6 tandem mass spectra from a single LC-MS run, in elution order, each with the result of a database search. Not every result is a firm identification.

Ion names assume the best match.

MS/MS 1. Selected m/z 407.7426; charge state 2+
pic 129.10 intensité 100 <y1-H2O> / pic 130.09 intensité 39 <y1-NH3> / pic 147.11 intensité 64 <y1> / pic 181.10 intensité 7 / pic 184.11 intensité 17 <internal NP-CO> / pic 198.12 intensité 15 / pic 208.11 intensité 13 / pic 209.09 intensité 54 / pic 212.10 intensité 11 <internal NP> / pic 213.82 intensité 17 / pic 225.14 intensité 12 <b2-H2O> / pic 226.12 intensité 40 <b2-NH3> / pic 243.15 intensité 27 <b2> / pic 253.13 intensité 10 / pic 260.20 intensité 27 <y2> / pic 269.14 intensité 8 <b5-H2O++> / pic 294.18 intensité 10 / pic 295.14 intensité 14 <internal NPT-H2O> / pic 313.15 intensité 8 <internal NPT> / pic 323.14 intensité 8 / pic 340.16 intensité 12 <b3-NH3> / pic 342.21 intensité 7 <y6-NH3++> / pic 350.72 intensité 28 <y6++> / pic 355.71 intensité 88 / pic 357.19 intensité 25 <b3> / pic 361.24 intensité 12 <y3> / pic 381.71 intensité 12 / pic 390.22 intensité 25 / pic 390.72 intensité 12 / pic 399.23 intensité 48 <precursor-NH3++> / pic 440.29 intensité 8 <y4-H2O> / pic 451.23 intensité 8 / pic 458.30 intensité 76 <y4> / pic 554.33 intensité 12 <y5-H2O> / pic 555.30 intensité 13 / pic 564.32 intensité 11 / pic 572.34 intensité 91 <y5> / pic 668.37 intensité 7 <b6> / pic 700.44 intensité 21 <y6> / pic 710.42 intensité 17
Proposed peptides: {"NKNPTLK": "near certain, 98%"}
Molecular formula: C35H63N11O11
Protein: Chitinase, acidic.3 isoform X1 (chia.3, A0AC58GPZ0)

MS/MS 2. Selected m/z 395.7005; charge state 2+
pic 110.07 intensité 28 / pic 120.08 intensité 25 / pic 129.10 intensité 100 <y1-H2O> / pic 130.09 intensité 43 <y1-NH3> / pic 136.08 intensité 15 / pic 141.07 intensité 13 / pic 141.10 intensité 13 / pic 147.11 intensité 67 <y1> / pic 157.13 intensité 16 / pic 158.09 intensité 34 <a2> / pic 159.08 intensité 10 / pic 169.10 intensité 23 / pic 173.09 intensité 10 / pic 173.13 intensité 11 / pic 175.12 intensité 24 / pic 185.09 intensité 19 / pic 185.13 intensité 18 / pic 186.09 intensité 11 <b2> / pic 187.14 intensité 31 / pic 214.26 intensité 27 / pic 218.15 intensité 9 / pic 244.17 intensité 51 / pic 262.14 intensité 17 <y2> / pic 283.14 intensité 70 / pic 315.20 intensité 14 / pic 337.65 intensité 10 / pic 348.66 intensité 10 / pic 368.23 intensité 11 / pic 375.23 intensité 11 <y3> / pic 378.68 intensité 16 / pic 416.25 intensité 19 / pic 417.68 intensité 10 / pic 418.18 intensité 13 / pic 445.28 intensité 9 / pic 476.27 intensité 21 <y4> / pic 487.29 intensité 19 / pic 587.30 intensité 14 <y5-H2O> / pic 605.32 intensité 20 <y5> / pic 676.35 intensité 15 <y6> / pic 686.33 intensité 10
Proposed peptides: {"NAETLDK": "near certain, 98%"}
Molecular formula: C32H55N9O14
Protein: AP-1 complex subunit gamma (ap1g2, B0R024)

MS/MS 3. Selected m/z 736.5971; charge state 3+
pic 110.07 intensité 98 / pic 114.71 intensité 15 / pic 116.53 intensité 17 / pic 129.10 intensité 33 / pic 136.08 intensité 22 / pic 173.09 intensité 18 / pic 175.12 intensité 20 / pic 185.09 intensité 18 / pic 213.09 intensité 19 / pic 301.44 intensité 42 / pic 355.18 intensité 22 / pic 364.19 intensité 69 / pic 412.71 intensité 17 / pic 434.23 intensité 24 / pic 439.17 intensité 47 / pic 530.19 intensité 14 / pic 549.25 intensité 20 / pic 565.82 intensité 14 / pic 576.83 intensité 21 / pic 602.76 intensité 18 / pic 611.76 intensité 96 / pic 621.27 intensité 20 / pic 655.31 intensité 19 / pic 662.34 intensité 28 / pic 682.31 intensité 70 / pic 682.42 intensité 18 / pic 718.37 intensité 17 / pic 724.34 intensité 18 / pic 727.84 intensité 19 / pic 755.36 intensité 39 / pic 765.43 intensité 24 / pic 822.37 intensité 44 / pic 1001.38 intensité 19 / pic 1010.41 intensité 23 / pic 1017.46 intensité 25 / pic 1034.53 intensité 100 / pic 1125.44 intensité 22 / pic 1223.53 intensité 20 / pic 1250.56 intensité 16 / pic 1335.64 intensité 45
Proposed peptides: unknown

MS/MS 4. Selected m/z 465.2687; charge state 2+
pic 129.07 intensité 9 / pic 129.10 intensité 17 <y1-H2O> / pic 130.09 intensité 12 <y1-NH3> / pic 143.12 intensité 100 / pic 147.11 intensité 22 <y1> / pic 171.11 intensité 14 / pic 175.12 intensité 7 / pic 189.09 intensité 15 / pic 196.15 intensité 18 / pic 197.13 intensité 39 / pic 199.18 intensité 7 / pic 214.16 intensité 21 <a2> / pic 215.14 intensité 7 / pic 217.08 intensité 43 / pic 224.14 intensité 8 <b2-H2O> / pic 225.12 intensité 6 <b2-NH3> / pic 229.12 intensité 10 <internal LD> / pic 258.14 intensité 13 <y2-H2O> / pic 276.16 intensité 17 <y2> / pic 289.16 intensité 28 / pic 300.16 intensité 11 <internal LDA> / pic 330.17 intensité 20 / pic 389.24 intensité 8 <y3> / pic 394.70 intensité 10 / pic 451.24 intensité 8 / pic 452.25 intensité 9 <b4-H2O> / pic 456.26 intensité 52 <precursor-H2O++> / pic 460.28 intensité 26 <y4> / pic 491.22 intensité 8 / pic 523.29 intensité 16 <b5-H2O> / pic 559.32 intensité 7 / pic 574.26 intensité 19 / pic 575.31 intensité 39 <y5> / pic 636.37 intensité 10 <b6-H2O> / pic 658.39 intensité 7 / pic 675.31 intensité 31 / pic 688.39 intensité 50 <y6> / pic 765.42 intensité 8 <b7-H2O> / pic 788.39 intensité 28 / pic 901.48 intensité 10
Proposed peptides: {"QILDALEK": "near certain, 99%"}
Molecular formula: C41H72N10O14
Protein: Fibronectin type-III domain-containing protein (LOC110437898, A0AB32TFN5)

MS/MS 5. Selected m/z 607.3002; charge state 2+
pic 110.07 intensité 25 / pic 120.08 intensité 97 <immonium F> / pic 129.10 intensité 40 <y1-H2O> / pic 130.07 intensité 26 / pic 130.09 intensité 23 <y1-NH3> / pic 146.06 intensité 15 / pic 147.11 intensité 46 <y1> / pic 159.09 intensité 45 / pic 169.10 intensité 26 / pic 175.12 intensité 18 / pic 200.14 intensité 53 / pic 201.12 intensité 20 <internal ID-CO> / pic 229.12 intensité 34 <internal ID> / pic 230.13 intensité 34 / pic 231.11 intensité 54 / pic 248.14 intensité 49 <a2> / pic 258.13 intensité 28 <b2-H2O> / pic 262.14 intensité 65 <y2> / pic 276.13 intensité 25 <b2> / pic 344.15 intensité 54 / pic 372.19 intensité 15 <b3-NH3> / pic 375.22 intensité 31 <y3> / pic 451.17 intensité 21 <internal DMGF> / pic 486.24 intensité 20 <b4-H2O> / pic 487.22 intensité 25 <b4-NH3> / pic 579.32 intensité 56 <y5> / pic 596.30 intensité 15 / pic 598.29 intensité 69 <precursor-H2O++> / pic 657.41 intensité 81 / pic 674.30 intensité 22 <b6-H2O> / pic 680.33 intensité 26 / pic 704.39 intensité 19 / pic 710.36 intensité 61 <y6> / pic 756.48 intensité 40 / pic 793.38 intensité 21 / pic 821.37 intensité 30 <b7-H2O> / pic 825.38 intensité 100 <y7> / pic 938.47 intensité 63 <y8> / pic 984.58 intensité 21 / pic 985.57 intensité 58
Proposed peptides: {"QFIDMGFIDK": "near certain, 99%"}
Molecular formula: C56H84N12O16S
Protein: Acta1 protein (dpp4, B5DDZ4)

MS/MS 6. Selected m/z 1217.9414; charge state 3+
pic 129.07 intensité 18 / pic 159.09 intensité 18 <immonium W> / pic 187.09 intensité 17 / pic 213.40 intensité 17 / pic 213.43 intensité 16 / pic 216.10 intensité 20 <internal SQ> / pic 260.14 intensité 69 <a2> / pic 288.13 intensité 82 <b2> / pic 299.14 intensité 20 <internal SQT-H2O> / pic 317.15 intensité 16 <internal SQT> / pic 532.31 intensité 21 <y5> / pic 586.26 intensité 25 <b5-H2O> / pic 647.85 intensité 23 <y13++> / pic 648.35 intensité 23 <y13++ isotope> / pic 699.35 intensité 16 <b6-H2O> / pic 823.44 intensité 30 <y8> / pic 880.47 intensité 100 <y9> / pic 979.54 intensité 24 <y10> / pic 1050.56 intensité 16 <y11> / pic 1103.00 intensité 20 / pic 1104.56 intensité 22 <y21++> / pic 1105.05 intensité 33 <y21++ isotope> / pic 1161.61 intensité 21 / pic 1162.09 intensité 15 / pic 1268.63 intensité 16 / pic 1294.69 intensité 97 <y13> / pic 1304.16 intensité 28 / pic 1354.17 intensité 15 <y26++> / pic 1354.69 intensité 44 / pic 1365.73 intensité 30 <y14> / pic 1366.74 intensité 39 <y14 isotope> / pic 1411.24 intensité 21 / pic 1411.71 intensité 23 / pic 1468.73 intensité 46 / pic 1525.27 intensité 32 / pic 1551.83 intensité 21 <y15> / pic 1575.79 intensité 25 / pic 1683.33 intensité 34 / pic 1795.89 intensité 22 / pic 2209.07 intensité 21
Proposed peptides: {"TWSQTIDLTADVIGEQVNEWAPFAVGPGHGVQTK": "very likely, 90%"}
Molecular formula: C164H247N43O52
Protein: Sialidase 3 (Membrane sialidase), tandem duplicate 3 isoform X1 (neu3.3, A0AC58I963)

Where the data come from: Taxon: Danio rerio. Digestion of the proteins employed trypsin. Instrument = Q Exactive HF; fragmentation = HCD.